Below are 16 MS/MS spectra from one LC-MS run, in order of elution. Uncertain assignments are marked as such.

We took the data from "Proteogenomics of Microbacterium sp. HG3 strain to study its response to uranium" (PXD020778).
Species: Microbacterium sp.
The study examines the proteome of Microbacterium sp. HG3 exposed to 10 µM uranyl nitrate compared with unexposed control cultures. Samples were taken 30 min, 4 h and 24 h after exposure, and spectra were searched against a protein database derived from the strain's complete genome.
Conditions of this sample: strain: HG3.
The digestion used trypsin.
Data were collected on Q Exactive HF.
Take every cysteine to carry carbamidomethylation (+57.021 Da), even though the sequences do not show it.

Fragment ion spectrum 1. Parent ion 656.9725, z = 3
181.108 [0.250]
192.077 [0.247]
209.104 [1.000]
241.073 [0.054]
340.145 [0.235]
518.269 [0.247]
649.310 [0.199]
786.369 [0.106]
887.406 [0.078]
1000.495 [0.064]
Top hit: AHMEEDAGKLTHMGGATGR
Estimated confidence: 0.90
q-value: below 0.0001; Residues whose order the peaks leave open: A1-H2, E4-K9, L10-T11, G14-R19
Peak annotations: 181.108: a2, 209.104: b2, 340.145: b3, 518.269: y6, 649.310: y7, 786.369: y8, 1000.495: y10

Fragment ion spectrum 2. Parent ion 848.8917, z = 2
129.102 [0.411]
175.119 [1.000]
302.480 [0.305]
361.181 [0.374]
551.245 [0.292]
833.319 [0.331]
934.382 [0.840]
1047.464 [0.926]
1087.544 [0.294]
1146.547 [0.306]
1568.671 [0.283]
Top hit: KGSYDVLTGNDADADR
Estimated confidence: 0.90
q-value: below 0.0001; Residues whose order the peaks leave open: G2-D5, T8-D13, A14-D15
Peak annotations: 175.119: y1, 361.181: y3, 551.245: b5, 934.382: y9, 1047.464: y10, 1146.547: y11, 1568.671: y15

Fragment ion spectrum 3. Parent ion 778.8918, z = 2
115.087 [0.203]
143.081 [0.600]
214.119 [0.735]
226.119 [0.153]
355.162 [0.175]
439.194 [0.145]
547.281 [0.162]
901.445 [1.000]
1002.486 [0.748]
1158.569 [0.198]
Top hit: AAAANGVTPQEWVDK
Estimated confidence: 0.90
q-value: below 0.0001; Residues whose order the peaks leave open: A4-N5, G6-V7, P9-E11, W12-K15
Peak annotations: 115.087: a2, 143.081: b2, 214.119: b3, 226.119: int PQ, 355.162: int PQE, 439.194: b6-NH3, 547.281: y4, 901.445: y7, 1002.486: y8, 1158.569: y10

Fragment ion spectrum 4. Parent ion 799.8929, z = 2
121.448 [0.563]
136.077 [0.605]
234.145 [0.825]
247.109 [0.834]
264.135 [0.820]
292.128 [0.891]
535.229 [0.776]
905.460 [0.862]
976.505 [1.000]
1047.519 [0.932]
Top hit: QYIM(ox)AAGADLSDISK
Estimated confidence: 0.90
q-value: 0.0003; Residues whose order the peaks leave open: Q1-Y2, I3-M4, G7-I13, S14-K15
Peak annotations: 136.077: Imm-Y, 234.145: y2, 264.135: a2, 292.128: b2, 535.229: b4-NH3, 905.460: y9, 976.505: y10, 1047.519: y11

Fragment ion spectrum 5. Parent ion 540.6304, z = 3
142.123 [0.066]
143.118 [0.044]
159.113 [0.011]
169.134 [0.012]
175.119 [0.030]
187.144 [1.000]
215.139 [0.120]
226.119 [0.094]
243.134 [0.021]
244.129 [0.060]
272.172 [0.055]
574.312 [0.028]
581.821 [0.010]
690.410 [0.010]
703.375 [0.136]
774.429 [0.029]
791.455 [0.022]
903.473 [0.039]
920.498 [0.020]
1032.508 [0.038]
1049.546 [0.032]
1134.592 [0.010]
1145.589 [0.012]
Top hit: TIGSVLEETVYRPR
Estimated confidence: 0.99
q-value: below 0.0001; Residues whose order the peaks leave open: T1-I2, G3-V5, V10-R12
Peak annotations: 175.119: y1, 187.144: a2, 215.139: b2, 226.119: int GSV-H2O, 243.134: int LE, 244.129: int GSV, 272.172: y2, 574.312: y4-NH3, 581.821: y9(2+), 690.410: y5, 703.375: y12(2+), 774.429: y6-NH3, 791.455: y6, 903.473: y7-NH3, 920.498: y7, 1032.508: y8-NH3, 1049.546: y8, 1145.589: y9-NH3

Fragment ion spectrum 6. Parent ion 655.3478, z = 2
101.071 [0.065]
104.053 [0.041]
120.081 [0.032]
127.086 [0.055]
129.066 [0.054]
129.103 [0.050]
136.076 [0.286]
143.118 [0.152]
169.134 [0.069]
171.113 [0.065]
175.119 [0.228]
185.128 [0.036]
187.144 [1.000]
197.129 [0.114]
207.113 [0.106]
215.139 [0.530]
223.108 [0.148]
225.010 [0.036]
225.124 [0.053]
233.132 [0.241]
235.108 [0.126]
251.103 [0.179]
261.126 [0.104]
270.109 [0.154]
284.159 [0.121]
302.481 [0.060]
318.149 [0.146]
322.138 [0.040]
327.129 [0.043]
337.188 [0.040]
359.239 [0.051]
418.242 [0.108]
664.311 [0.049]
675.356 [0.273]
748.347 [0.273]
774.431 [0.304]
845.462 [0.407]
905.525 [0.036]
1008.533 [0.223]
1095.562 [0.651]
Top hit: TLSYAVNMAALR
Estimated confidence: 0.95
Competing matches: TLSYAVNMAAIR, 0.05
Residues whose order the peaks leave open: T1-L2, N7-A9, A10-L11
Peak annotations (top candidate): 104.053: Imm-M, 136.076: Imm-Y, 143.118: int AV-CO, 171.113: int AV, 175.119: y1, 185.128: int AL, 187.144: a2, 197.129: b2-H2O, 207.113: int YA-CO, 215.139: b2, 223.108: int SY-CO, 235.108: int YA, 251.103: int SY, 284.159: b3-H2O, 322.138: int SYA, 359.239: y3, 675.356: y6, 774.431: y7, 845.462: y8, 1008.533: y9, 1095.562: y10

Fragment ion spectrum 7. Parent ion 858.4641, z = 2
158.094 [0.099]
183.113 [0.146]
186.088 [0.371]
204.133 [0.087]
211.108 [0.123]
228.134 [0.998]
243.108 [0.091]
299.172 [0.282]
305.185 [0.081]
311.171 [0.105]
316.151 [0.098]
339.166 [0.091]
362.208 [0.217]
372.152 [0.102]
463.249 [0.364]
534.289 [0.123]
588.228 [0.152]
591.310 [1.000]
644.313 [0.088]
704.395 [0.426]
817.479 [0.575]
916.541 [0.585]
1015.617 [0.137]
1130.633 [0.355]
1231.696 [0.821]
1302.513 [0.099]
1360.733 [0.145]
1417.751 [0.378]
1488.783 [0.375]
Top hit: INAGETDVVLLGATGTGK
Estimated confidence: 0.99
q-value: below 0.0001; Residues whose order the peaks leave open: I1-N2, G17-K18
Peak annotations: 158.094: int NA-CO, 186.088: int NA, 204.133: y2, 211.108: b2-NH3, 228.134: b2, 243.108: int NAG, 299.172: b3, 305.185: y3, 316.151: int TDV, 339.166: b4-NH3, 362.208: y4, 372.152: int NAGE, 463.249: y5, 534.289: y6, 591.310: y7, 704.395: y8, 817.479: y9, 916.541: y10, 1015.617: y11, 1130.633: y12, 1231.696: y13, 1360.733: y14, 1417.751: y15, 1488.783: y16

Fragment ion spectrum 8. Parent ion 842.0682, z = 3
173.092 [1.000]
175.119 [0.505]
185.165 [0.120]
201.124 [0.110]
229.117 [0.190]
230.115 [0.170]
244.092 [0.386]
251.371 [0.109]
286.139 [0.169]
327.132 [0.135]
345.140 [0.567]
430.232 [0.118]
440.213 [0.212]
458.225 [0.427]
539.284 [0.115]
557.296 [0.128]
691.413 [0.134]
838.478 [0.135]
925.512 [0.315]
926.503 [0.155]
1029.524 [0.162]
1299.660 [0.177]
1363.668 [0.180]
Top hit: TAGDLVEATSDTGSFM(ox)SFSSTLKR
Estimated confidence: 0.90
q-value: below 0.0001; Residues whose order the peaks leave open: T1-A2, E7-T12, G13-M16, S19-K23
Peak annotations: 173.092: b2, 175.119: y1, 201.124: int DL-CO, 229.117: int DL, 230.115: b3, 244.092: int AGD, 286.139: int GDL, 327.132: b4-H2O, 345.140: b4, 430.232: a5, 440.213: b5-H2O, 458.225: b5, 539.284: b6-H2O, 557.296: b6, 691.413: y6, 838.478: y7, 925.512: y8, 1363.668: y12

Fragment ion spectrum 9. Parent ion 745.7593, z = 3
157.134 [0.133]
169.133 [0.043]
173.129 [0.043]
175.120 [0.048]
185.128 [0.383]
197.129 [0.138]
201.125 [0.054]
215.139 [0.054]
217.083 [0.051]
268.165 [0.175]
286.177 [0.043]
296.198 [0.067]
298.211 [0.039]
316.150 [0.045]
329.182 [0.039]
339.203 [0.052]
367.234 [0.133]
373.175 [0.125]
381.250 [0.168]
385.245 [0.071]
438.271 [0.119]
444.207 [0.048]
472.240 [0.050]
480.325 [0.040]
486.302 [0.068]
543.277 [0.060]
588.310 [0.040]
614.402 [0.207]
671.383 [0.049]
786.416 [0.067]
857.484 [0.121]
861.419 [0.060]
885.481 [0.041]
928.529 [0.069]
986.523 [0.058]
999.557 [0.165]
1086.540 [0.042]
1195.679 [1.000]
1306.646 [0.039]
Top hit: IALTVAGVTDVPVAAGADKPLTR
Estimated confidence: 0.90
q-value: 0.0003; Residues whose order the peaks leave open: I1-A2, T4-V11, P12-V13, G16-D18, P20-T22
Peak annotations: 157.134: a2, 169.133: int VP-CO, 173.129: int TV-CO, 175.120: y1, 185.128: b2, 197.129: int VP, 201.125: int TV, 215.139: int LT, 217.083: int TD, 268.165: int PVA, 286.177: int ALT, 296.198: int VPV, 298.211: b3, 316.150: int VTD, 329.182: int TVAG, 339.203: int PVAA, 367.234: int VPVA, 381.250: b4-H2O, 385.245: int ALTV, 480.325: b5-H2O, 486.302: y4, 614.402: y5, 857.484: y8, 928.529: y9, 999.557: y10, 1195.679: y12

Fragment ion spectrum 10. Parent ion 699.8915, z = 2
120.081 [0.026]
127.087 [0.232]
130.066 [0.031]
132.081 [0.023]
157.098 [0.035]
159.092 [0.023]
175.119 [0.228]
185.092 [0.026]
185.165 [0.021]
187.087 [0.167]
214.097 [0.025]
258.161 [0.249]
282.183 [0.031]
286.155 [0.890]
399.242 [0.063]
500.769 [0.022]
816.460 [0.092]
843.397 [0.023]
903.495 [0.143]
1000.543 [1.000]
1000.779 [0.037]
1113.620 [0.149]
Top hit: VWLPSGGSLVIDR
Estimated confidence: 0.90
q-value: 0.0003; Residues whose order the peaks leave open: V1-W2, G6-D12
Peak annotations: 157.098: int PS-CO, 159.092: Imm-W, 175.119: y1, 185.092: int PS, 258.161: a2, 286.155: b2, 399.242: b3, 500.769: y10(2+), 816.460: y8, 903.495: y9, 1000.543: y10, 1113.620: y11

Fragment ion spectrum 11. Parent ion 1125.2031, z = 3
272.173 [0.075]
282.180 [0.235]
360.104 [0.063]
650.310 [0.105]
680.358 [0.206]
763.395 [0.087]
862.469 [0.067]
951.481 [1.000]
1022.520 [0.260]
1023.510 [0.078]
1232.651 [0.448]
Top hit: IVFSSSAAVYEGESGAGVDEDAPLAPSSPYATTK
Estimated confidence: 0.60
Peak annotations: 282.180: int APL, 360.104: int DED, 680.358: y6, 763.395: b8, 862.469: b9, 951.481: y9, 1022.520: y10, 1232.651: y12

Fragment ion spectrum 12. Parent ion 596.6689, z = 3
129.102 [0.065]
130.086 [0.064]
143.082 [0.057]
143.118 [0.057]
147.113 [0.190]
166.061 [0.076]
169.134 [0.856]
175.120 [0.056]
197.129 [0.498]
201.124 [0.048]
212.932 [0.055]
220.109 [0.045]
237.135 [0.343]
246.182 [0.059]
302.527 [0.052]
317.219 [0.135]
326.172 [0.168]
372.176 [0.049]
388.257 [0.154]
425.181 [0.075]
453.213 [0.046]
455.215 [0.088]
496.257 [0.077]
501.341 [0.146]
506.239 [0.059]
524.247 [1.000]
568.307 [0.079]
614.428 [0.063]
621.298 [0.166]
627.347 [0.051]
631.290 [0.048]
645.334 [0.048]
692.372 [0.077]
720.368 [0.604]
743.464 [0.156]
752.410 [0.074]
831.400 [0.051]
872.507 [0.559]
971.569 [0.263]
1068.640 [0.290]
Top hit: VHSEAPVPVEELIAAVK
Estimated confidence: 0.99
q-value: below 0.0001; Residues whose order the peaks leave open: V1-H2, S3-E4
Peak annotations: 129.102: y1-H2O, 130.086: y1-NH3, 143.082: int AA, 147.113: y1, 169.134: int PV-CO, 197.129: int PV, 237.135: b2, 246.182: y2, 317.219: y3, 326.172: int PVE, 372.176: int EEL, 388.257: y4, 425.181: int HSEA, 453.213: b4, 455.215: int PVEE, 501.341: y5, 506.239: b5-H2O, 524.247: b5, 614.428: y6, 621.298: b6, 692.372: a7, 720.368: b7, 743.464: y7, 872.507: y8, 971.569: y9, 1068.640: y10

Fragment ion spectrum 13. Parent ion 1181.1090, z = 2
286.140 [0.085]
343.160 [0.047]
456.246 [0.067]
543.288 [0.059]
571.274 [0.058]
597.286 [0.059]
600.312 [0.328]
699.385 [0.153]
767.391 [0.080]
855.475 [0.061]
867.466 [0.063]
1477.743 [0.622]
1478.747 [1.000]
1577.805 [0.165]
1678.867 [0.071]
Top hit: AVDGIDLTVPAGSFYGVVGPNGAGK
Estimated confidence: 0.90
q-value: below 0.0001; Residues whose order the peaks leave open: A1-D3, L7-V9, P10-Y15, G16-V17, P20-K25
Peak annotations: 286.140: b3, 343.160: b4, 456.246: b5, 543.288: y6, 571.274: b6, 600.312: y7, 699.385: y8, 767.391: b8-H2O, 855.475: y10, 1477.743: y16, 1478.747: y16+i

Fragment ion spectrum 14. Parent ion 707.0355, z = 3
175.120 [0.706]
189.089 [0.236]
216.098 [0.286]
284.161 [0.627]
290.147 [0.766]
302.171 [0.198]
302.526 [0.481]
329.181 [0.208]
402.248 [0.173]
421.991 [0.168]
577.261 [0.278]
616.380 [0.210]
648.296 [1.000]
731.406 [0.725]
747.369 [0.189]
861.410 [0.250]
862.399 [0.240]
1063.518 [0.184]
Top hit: STLITNIAELTTNVATADDR
Estimated confidence: 0.90
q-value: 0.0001; Residues whose order the peaks leave open: S1-T2, I4-L10, T16-D18
Peak annotations: 175.120: y1, 189.089: b2, 216.098: int TN, 284.161: b3-H2O, 290.147: y2, 302.171: b3, 329.181: int ITN, 577.261: y5, 648.296: y6, 747.369: y7, 861.410: y8, 1063.518: y10

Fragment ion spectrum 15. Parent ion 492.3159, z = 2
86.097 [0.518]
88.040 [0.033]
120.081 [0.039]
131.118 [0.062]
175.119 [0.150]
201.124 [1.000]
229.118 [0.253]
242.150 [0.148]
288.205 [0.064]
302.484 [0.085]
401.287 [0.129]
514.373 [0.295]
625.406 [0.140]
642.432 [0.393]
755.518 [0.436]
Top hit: DILQLLLR
Estimated confidence: 0.99
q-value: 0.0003; Residues whose order the peaks leave open: D1-I2
Peak annotations: 86.097: Imm-L/I, 88.040: a1, 175.119: y1, 201.124: a2, 229.118: b2, 242.150: int LQ, 288.205: y2, 401.287: y3, 514.373: y4, 625.406: y5-NH3, 642.432: y5, 755.518: y6

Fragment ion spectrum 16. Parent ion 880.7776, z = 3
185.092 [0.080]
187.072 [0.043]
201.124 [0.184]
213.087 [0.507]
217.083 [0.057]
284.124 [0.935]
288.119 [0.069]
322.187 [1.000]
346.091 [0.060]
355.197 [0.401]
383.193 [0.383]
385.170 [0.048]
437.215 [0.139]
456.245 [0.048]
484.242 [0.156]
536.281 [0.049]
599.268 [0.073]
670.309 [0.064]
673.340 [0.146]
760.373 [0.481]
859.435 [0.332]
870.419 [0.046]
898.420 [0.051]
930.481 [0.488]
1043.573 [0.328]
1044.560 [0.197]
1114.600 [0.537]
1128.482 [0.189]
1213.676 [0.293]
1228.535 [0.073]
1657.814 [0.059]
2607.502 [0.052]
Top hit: VTPDAVTDALDDDVVALAVSHVDFR
Estimated confidence: 0.99
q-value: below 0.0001; Residues whose order the peaks leave open: V1-T2, P3-A5, V6-A9, D11-V14, F24-R25
Peak annotations: 185.092: int PD-CO, 187.072: int DA, 201.124: b2, 213.087: int PD, 217.083: int TD, 284.124: int PDA, 288.119: int TDA, 322.187: y2, 346.091: int DDD, 383.193: int PDAV, 385.170: int TPDA, 437.215: y3, 456.245: a5, 484.242: b5, 536.281: y4, 599.268: int PDAVTD, 673.340: y5, 760.373: y6, 859.435: y7, 870.419: b9, 930.481: y8, 1043.573: y9, 1114.600: y10, 1213.676: y11, 1657.814: y15